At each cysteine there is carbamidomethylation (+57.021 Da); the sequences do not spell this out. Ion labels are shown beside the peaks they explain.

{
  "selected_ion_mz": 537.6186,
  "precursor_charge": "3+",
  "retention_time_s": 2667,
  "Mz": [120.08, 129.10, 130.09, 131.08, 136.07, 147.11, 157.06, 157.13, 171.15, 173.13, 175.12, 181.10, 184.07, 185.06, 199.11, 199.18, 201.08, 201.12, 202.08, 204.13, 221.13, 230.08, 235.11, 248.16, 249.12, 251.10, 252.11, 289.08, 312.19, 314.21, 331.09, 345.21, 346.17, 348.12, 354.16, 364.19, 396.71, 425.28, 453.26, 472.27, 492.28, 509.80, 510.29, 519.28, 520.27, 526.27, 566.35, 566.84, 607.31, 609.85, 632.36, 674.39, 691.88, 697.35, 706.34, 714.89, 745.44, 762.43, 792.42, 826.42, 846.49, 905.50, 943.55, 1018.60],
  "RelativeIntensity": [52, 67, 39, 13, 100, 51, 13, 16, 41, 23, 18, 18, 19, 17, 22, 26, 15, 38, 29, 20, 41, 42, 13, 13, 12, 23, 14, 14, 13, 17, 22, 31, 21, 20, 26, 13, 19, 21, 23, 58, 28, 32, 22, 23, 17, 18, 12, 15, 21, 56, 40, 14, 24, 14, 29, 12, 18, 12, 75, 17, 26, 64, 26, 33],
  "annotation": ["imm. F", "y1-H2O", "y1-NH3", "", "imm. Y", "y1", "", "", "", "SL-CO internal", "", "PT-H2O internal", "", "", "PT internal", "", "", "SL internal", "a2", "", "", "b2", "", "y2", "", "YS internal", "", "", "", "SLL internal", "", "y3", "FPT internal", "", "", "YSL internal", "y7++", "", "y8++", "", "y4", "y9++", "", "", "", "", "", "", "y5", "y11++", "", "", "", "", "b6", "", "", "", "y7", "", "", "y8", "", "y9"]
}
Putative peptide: NDYSLLLGKDFPTK, 99%
Modifications: none | Theoretical neutral mass: 1609.8352 Da | Error: -0.7 ppm | Bond coverage: 10 of 13 | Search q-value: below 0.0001 | Protein: glutamate--tRNA ligase (ears-1, Q23315) | Protein's organism: Caenorhabditis elegans | Precursor neutral mass: 1609.834 Da | Order not fixed by the main ion series: N1-D2, S4-L5, G8-K9

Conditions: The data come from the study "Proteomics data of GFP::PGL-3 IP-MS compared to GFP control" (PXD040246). In terms of species, the sample is from Caenorhabditis elegans. Immunoprecipitation-mass spectrometry was used to identify protein components of PGL granules in heat-stressed Caenorhabditis elegans embryos. GFP::PGL-3 was pulled down with GFP-Trap beads from extracts of embryos grown at 26 °C and compared with a GFP-only control pull-down. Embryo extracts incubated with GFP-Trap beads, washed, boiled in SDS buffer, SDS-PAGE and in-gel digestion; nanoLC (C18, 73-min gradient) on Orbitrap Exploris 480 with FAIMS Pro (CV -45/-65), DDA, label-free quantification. Conditions of this sample: material: embryos; treatment: heat stress (26 °C); extract: GFP-Trap immunoprecipitation. Enzymatic digestion was performed using trypsin. Fragmentation was carried out by HCD, with Orbitrap Exploris 480 as the instrument.